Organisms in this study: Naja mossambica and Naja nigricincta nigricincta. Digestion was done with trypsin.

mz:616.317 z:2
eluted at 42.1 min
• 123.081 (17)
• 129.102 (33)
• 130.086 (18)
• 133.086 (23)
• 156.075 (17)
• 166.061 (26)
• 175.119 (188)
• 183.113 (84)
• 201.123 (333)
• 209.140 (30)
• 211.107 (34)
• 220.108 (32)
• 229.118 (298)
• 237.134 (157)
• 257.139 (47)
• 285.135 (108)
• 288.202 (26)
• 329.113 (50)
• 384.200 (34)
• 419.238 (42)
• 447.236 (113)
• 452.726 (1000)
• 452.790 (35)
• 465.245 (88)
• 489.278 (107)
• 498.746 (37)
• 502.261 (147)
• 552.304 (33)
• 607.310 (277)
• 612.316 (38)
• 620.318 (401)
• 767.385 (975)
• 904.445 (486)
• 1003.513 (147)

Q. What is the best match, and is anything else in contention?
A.
  EVVHFMNSLR 0.99

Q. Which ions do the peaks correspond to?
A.
ion	m/z
y1	175.119
a2	201.123
int. VH-CO	209.140
b2-H2O	211.107
b2	229.118
int. VH	237.134
int. HF-CO	257.139
int. HF	285.135
y2	288.202
y6++	384.200
b4-H2O	447.236
y7++	452.726
b4	465.245
y4	489.278
y8++	502.261
p-H2O++	607.310
b5	612.316
y5	620.318
y6	767.385
y7	904.445
y8	1003.513

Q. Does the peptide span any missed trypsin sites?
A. No, none.

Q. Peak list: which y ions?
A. y1, y2, y4, y5, y6, y7 and y8.